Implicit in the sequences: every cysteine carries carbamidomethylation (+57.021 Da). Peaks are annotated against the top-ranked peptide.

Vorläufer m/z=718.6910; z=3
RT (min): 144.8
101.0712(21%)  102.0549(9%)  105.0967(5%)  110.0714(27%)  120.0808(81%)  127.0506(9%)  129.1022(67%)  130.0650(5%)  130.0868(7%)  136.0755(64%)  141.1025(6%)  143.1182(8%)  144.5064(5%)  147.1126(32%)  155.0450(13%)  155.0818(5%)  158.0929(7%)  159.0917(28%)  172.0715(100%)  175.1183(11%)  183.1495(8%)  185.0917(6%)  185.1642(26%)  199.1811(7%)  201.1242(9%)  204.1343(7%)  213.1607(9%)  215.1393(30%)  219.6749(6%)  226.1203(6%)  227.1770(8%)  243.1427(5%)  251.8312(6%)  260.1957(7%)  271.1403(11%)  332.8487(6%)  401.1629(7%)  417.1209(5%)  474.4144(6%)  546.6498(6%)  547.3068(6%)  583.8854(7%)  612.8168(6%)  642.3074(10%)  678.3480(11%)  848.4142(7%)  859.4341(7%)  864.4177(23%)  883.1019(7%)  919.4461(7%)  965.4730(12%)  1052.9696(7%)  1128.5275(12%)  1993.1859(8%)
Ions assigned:
mz,ion
101.0712,imm Q
102.0549,imm E
129.1022,y1-H2O
130.0868,y1-NH3
136.0755,imm Y
147.1126,y1
155.0450,b2-NH3
159.0917,imm W
172.0715,b2
185.0917,PS internal
215.1393,TL internal
243.1427,a3
260.1957,y2
271.1403,b3
401.1629,PSSE internal
547.3068,y5
642.3074,PSSELQ internal
678.3480,y6
864.4177,y7
965.4730,y8
1128.5275,y9
Match: GNVPSSELQIYTWMDATLK via the M+1 peak
Confidence: 0.85
Modifications: none | Chemical formula: C96H149N23O31S | Calculated monoisotopic mass: 2152.0511 Da | Explained intensity: 58% | Protein match: Histone deacetylase complex subunit SAP18 (SAP18, O00422) | Protein positions: 49-67 | Species: Homo sapiens | Measured neutral mass: 2153.051 Da (M+1 peak)

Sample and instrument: Sample: Homo sapiens. Recorded for this sample: strain: primary erythroid progenitor (CFU-E) cells; material: whole cell lysate; clinical group: healthy donor; treatment: unstimulated, growth factor deprived; method: label-free LC-MS/MS, Q Exactive. The digestion used trypsin. For these spectra the fragmentation method was HCD.